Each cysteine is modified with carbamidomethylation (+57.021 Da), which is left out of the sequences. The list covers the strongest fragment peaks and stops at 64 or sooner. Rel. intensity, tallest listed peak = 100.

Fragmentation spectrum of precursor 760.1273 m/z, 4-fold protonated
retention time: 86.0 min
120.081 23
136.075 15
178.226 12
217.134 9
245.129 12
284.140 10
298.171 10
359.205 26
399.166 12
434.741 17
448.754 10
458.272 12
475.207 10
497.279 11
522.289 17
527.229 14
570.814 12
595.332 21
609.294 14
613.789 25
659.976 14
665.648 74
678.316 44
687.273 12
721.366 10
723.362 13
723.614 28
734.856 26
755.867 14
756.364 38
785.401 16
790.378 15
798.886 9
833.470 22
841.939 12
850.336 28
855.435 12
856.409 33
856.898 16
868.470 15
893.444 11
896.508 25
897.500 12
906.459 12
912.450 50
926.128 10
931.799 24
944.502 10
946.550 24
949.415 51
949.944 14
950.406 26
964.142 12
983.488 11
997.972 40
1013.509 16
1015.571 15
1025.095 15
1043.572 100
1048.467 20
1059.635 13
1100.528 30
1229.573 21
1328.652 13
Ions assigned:
mz,ion
359.205,y3 +SPR
458.272,y4 +V
595.332,y5 +H
298.171,y5²⁺
868.470,y8 +SSV
434.741,y8²⁺
983.488,y9 +D
613.789,y11²⁺ +NE
678.316,y12²⁺ +E
734.856,y13²⁺ +L
798.886,y14²⁺ +Q
856.409,y15²⁺ +D
997.972,y17²⁺ +PW
665.648,y17³⁺
893.444,y23³⁺
931.799,y24³⁺ +D
964.142,y25³⁺ +P
723.362,y25⁴⁺
245.129,b2 +FP
944.502,b8
1043.572,b9 +V
522.289,b9²⁺
570.814,b10²⁺ +P
721.366,b12²⁺ +WD
785.401,b13²⁺ +Q
841.939,b14²⁺ +L
906.459,b15²⁺ +E
790.378,y14-NH3²⁺
217.134,a2
1015.571,a9
755.867,p-NH3⁴⁺
284.140,int PW
399.166,int PWD
527.229,int PWDQ
120.081,imm F
723.614,y25⁴⁺ 13C
Best hit: FPDALRPFVPWDQLENEDSSVHVSPR
Conf.: 99%
Modified residues: none; Formula: C137H201N37O42; Calculated mass: 3036.4730 Da; Explained intensity: 58%; Observed mass: 3036.480 Da

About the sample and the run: Digested with trypsin. Run on Orbitrap Fusion Lumos, fragmented with HCD.